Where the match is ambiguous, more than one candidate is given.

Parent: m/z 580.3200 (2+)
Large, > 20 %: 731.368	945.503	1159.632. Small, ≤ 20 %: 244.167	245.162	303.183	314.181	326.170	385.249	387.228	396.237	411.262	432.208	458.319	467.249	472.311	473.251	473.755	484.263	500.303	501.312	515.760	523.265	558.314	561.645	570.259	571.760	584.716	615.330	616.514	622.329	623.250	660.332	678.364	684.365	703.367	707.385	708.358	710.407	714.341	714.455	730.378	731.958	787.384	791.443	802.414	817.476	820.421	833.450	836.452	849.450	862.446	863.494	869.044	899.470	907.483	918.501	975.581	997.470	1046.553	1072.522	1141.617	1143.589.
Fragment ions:
303.183 → y2
411.262 → b3-H2O
472.311 → a4
473.251 → y7^2+
473.755 → y7^2+ M+1
484.263 → b8-H2O^2+
500.303 → b4
615.330 → b5
660.332 → y5
710.407 → b6-H2O
714.341 → y6-NH3
731.368 → y6
945.503 → y7
1046.553 → y8
1159.632 → precursor
Ranking:
1) ITK(hib)ADLEQR | 90%
Modifications: hydroxyisobutyrylation on K3 | Calculated mass: 1158.6245 Da | Error: +0.9 ppm | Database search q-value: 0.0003 | Protein match: Utrophin (Utrn, E9Q6R7) | Location: 2269-2277 | Protein's organism: Mus musculus | Neutral mass: 1158.625 Da

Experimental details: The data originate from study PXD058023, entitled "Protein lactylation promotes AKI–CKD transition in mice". The sample originates from Mus musculus. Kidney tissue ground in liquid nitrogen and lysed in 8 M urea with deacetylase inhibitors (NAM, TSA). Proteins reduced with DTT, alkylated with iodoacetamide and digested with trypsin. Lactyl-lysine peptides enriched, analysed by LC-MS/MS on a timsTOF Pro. Sample conditions: material: kidney. The peptides result from digestion with trypsin. Instrument for these spectra: timsTOF Pro. Charge deconvolution was applied to those fragments whose charge was readable.